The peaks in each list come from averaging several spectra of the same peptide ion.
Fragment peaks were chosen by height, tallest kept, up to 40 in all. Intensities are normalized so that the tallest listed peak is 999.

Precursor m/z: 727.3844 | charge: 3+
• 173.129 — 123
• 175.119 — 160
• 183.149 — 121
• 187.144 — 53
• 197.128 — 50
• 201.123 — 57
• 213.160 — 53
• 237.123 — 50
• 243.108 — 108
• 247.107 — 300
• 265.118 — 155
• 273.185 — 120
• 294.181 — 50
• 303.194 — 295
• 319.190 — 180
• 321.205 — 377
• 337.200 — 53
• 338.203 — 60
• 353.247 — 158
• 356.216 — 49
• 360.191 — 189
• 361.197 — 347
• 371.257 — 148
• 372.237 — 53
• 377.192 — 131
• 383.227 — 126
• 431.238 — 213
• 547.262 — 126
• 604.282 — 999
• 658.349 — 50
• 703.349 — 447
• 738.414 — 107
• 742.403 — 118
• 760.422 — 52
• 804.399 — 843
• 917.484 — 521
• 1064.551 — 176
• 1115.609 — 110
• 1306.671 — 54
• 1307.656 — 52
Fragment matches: 604.28 = y5, 804.40 = y7, 917.48 = y8, 703.35 = y6, 361.20 = y2, 247.11 = b2-H2O, 360.19 = b3-H2O, 1064.55 = y9, 175.12 = y1, 265.12 = b2, 383.23 = PLTA internal, 547.26 = y4, 173.13 = TV-CO internal, 201.12 = TV internal, 760.42 = b7, 237.12 = a2
Likeliest peptide: YTLPLTAIN(deam)QFLTVGGEWR
Assignment confidence: 95%
Other possibilities: YTLPLTAINQ(deam)FLTVGGEWR, probability 5%
Mods: deamidation on N9
Molecular formula: C102H154N24O29
Share of listed intensity explained: 63%
From protein: Colicin I receptor (cirA, P17315)

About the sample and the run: Organism: Escherichia coli. Note that fragmentation was by HCD.